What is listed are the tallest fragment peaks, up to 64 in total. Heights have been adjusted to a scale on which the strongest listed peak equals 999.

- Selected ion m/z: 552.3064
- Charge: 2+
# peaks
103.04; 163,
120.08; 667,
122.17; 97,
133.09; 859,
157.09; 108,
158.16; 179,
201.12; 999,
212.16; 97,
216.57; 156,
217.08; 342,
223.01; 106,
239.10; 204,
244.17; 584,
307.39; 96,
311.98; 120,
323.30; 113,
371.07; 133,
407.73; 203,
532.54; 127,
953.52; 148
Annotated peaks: 201.12 (b2); 244.17 (y2)
Ranking:
- SLDSTRSLPK: 0.60
Precursor neutral mass: 1102.598 Da

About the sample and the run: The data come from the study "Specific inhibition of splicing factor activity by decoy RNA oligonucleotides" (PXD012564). Organism: Homo sapiens. Sample conditions: strain: HEK293; material: nuclear extract; extract: biotinylated RNA oligonucleotide pull-down. The proteins underwent trypsin digestion. The instrument used was Q Exactive. The peak lists were processed by MaxQuant, which moves fragments of known charge to their 1+ m/z.